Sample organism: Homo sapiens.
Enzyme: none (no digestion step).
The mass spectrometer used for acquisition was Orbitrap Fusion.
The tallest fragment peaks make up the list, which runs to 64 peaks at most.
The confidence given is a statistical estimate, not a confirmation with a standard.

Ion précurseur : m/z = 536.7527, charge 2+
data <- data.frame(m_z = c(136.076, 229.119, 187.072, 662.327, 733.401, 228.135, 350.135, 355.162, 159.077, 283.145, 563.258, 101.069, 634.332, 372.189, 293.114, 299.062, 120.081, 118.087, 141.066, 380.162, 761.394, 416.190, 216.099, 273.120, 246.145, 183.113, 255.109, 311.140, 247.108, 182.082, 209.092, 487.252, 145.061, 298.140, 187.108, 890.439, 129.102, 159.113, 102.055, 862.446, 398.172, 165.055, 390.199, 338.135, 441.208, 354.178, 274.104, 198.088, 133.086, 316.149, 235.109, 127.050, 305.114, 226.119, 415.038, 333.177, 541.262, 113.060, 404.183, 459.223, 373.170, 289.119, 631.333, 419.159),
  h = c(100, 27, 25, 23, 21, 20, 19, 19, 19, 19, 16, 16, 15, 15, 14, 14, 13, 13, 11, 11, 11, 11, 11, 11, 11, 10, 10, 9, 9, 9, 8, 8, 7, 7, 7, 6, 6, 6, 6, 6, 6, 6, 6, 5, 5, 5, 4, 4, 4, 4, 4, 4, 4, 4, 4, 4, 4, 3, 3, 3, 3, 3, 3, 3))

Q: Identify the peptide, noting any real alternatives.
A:
1. GEYFSVGSQV (0.99)

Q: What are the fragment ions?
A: 118.087 -> y_1; 246.145 -> y_2; 333.177 -> y_3; 390.199 -> y_4; 187.072 -> b_2; 350.135 -> b_3; 228.135 -> y_2-H2O; 229.119 -> y_2-NH3; 316.149 -> y_3-NH3; 372.189 -> y_4-H2O; 373.170 -> y_4-NH3; 159.077 -> a_2; 255.109 -> internal-GSQ-H2O; 273.120 -> internal-GSQ; 380.162 -> internal-YFS-H2O; 398.172 -> internal-YFS; 102.055 -> immonium E; 120.081 -> immonium F; 136.076 -> immonium Y

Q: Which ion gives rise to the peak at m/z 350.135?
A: That peak, m/z 350.135, is b_3: the first 3 residues (GEY), charge 1+.

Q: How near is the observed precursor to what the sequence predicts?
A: The theoretical value, m/z 536.7509, yields a relative error of +3.3 ppm.

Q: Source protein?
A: Protein LSM12 (LSM12, Q3MHD2), residues 6 to 15.

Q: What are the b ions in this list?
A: b2 and b3.